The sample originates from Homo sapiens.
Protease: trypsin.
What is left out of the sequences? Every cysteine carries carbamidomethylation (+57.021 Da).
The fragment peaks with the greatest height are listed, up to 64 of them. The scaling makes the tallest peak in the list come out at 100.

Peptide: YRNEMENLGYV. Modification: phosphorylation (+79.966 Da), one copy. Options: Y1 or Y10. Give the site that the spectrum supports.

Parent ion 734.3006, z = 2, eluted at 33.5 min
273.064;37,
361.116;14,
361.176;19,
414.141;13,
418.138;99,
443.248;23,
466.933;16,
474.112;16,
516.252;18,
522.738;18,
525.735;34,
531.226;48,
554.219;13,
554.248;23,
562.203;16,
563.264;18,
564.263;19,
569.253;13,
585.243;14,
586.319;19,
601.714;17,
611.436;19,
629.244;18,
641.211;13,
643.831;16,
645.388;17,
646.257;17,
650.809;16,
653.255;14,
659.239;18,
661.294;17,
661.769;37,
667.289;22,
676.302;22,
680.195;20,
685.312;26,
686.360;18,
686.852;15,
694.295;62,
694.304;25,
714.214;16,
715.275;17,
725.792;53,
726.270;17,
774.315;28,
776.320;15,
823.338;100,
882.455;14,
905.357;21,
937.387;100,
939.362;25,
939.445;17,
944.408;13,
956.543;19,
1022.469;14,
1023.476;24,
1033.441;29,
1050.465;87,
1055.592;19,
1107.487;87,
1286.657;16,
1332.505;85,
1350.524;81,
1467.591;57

On the basis of y3 at 418.138, b6 at 823.338 and b9 at 1107.487, the site that fits is Y10, not Y1. The modification resides on Y10; written in full, YRNEMENLGY[Phospho]V.

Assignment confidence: high, 99%
Peaks accounted for:
361.116 → y2
418.138 → y3
531.226 → y4
774.315 → y6
905.357 → y7
563.264 → b4
694.295 → b5
823.338 → b6
937.387 → b7
1050.465 → b8
525.735 → b8 2+
1107.487 → b9
554.248 → b9 2+
1350.524 → b10
1033.441 → b8-NH3
1332.505 → b10-H2O
1022.469 → a8
685.312 → p-H3PO4 2+
725.792 → p-NH3 2+
1467.591 → p
414.141 → LGY[Phospho] internal